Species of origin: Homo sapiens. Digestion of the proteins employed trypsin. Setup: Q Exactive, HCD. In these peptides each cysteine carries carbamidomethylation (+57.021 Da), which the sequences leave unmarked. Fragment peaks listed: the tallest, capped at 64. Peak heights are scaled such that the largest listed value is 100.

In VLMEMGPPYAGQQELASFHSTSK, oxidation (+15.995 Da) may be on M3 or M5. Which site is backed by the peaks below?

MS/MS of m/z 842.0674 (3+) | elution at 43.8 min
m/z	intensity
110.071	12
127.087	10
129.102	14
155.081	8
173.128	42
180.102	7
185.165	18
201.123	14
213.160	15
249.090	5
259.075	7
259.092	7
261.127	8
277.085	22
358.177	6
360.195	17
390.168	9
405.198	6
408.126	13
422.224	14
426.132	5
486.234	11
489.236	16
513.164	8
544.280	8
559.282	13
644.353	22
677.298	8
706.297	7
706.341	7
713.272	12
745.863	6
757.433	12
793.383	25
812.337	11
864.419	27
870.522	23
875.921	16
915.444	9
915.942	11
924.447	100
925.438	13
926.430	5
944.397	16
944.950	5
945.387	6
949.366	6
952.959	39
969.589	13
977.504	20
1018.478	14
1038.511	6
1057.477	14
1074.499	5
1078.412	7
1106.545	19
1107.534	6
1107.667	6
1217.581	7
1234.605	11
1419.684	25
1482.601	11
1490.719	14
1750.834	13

A fit to b3 at 360.195, b4 at 489.236 and y19^2 at 1018.478 is obtained with M3 and not with M5. So it is M3: VLM(ox)EMGPPYAGQQELASFHSTSK.

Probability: 99%
Explained peaks: 110.07 imm. H | 127.09 int GP-CO | 129.10 y1-H2O | 155.08 int GP | 185.17 a2 | 213.16 b2 | 249.09 int M(ox)E-CO | 259.08 int M(ox)E-H2O | 261.13 int LM(ox) | 277.09 int M(ox)E | 358.18 int PPY | 360.20 b3 | 390.17 int LM(ox)E | 405.20 y4-NH3 | 408.13 int M(ox)EM | 422.22 y4 | 486.23 int PPYAG | 489.24 b4 | 559.28 y5 | 677.30 b6 | 745.86 y14^2 | 793.38 y7 | 864.42 y8 | 875.92 y16^2 | 915.44 y17-H2O^2 | 915.94 y17-NH3^2 | 924.45 y17^2 | 952.96 y18^2 | 977.50 y9 | 1018.48 y19^2 | 1106.55 y10 | 1217.58 y11-NH3 | 1234.61 y11 | 1419.68 y13 | 1490.72 y14 | 1750.83 y16